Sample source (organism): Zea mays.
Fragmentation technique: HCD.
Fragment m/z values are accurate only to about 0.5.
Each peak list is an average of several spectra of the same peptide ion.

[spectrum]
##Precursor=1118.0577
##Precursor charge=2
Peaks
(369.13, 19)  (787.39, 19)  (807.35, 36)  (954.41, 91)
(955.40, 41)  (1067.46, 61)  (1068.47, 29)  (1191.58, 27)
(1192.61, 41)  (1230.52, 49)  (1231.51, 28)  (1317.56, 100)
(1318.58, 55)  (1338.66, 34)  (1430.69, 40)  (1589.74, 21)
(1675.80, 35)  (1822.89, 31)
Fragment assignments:
807.35  y7
954.41  y8
1067.46  y9
1230.52  y10
1317.56  y11
1430.69  y12
1675.80  y15
1822.89  y16
787.39  b8-H2O
955.40  y8 isotope
1068.47  y9 isotope
1231.51  y10 isotope
1318.58  y11 isotope
Peptide: IEGIFSGTLSYIFNNFEGAR
Confidence in the match: 0.90
Not ruled out: nothing close
Explained intensity: 81%
Protein match: Bifunctional aspartokinase/homoserine dehydrogenase 1, chloroplastic (AKHSDH1, P49079)
Position in protein: 730-749
Taxon: Zea mays
Residues whose order the peaks leave open: I1-I4, S6-T8, N14-R20